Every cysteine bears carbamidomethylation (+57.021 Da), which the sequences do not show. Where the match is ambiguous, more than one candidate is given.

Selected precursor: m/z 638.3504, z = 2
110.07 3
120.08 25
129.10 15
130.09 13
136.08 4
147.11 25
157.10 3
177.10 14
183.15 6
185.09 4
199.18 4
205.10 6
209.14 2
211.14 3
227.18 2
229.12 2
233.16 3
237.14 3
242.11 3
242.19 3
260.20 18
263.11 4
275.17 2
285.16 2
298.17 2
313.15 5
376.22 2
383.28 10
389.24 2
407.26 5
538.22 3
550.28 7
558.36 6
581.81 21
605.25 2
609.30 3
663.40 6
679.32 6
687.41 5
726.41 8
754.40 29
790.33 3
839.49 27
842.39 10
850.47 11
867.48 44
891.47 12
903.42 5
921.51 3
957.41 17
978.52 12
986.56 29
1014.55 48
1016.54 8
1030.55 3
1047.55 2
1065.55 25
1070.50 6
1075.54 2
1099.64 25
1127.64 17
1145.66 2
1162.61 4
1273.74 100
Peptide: LPSGAYEGGALIK (very high)
PTMs: none
Formula: C58H94N14O18
Calculated mass: 1274.6871 Da
Explained intensity: 27%
Bond coverage: 10 of 12
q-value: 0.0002
Peak assignments:
110.07 3 ?
120.08 25 ?
129.10 15 y1-H2O
130.09 13 y1-NH3
136.08 4 Imm-Y
147.11 25 y1
157.10 3 ?
177.10 14 ?
183.15 6 a2
185.09 4 ?
199.18 4 ?
205.10 6 ?
209.14 2 ?
211.14 3 b2
227.18 2 ?
229.12 2 ?
233.16 3 ?
237.14 3 ?
242.11 3 int(PSG)
242.19 3 y2-H2O
260.20 18 y2
263.11 4 ?
275.17 2 ?
285.16 2 ?
298.17 2 b3
313.15 5 int(PSGA)
376.22 2 ?
383.28 10 ?
389.24 2 ?
407.26 5 ?
538.22 3 ?
550.28 7 ?
558.36 6 y6
581.81 21 y12++
605.25 2 int(PSGAYE)
609.30 3 ?
663.40 6 ?
679.32 6 ?
687.41 5 y7
726.41 8 ?
754.40 29 ?
790.33 3 ?
839.49 27 ?
842.39 10 ?
850.47 11 y8
867.48 44 ?
891.47 12 ?
903.42 5 b10
921.51 3 y9
957.41 17 ?
978.52 12 y10
986.56 29 ?
1014.55 48 ?
1016.54 8 ?
1030.55 3 ?
1047.55 2 y11-H2O
1065.55 25 y11
1070.50 6 ?
1075.54 2 ?
1099.64 25 ?
1127.64 17 ?
1145.66 2 ?
1162.61 4 y12
1273.74 100 ?

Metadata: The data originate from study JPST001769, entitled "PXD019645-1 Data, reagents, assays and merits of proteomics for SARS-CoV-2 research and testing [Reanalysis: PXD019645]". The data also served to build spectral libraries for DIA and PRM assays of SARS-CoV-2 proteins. Proteolytic enzyme: trypsin. Which instrument? Orbitrap Fusion Lumos.